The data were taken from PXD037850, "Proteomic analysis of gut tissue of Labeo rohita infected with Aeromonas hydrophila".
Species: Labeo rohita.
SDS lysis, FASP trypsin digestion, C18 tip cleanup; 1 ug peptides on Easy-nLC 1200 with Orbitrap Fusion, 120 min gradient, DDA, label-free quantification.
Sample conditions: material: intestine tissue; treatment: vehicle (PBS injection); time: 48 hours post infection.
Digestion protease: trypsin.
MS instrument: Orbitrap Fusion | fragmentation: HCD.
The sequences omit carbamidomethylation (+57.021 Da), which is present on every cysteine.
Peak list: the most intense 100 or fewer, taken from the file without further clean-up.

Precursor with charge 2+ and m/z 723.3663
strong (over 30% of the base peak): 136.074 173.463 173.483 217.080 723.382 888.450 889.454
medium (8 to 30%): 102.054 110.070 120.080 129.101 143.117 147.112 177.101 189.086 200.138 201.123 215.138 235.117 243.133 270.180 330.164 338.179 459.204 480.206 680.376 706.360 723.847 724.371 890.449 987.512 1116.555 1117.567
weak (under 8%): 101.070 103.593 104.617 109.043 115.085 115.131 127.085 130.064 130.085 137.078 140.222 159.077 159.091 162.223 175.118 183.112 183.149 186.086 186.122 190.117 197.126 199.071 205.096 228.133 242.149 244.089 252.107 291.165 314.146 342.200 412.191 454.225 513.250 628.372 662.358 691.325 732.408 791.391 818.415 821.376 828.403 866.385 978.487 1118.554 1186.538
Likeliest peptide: SEIEVPEAYGPVR
How sure: 99%
Alternative assignments: none in contention
Mods: none
Elemental formula: C64H100N16O22
Explained intensity: 39%
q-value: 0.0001
Fragment ions:
888.450 y8
889.454 y8 isotope
217.080 b2
136.074 immonium Y
459.204 b4
1116.555 y10
330.164 b3
987.512 y9
890.449 y8 2nd isotope
1117.567 y10 isotope
102.054 immonium E
189.086 a2
342.200 internal IEV
199.071 b2-18
175.118 y1
791.391 y7
662.358 y6
137.078 immonium Y isotope